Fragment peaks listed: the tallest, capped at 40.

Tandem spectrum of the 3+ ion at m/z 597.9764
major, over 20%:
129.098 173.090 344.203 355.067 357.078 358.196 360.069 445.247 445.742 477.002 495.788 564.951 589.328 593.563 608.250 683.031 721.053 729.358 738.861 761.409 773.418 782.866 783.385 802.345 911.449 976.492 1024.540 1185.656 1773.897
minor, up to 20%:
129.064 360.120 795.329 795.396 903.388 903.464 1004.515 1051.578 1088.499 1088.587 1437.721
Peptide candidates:
- VKSEQDDTKLMEALGK [90%]
PTMs: none
Chemical formula: C75H130N20O28S
Precursor mass error: -0.6 ppm
Share of listed intensity explained: 19%
Bonds covered: 4 of 15
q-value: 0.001
Precursor neutral mass: 1790.907 Da
Order not fixed by the main ion series: V1-K2, S3-D7, L10-K16
Peak assignments: 129.10 [y1-H2O]; 761.41 [y7]; 782.87 [y14++]; 802.35 [b7]; 903.39 [b8]

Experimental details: Proteins were subjected to digestion with trypsin. Source instrument: TripleTOF 6600+.